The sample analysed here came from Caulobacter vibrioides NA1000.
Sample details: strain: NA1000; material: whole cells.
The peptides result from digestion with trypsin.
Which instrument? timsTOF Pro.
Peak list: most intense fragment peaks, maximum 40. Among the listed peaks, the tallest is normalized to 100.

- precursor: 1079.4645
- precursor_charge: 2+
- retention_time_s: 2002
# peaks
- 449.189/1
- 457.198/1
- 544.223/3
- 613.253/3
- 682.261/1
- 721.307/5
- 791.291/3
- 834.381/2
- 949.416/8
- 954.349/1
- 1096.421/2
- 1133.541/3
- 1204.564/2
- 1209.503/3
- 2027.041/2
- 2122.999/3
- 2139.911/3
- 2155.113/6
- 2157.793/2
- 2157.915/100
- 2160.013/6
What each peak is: [(449.189, "y3 +NC[Carbamidomethyl]R"), (721.307, "y6 +GTN"), (834.381, "y7 +L"), (949.416, "y8 +D"), (1133.541, "y10 +AL"), (1204.564, "y11 +A"), (544.223, "b5"), (791.291, "b7 +SC[Carbamidomethyl]"), (954.349, "b8 +Y"), (1096.421, "b10 +AA"), (1209.503, "b11 +L"), (613.253, "b6-H2O"), (2157.915, "p")]
Candidate peptides:
* SPEETSC[Carbamidomethyl]YAALDLGTNNC[Carbamidomethyl]R [near certain, 99%]
Modified residues: carbamidomethylation on C7 and carbamidomethylation on C18
Elemental formula: C86H136N26O35S2
Intensity explained: 85%
From protein: Exopolyphosphatase GppA (CCNA_01686, A0A0H3C8J7)
Protein positions: 18-36
Protein's organism: Caulobacter vibrioides
Stretches of unproven order: S1-T5, S6-C7, G14-N16, N17-R19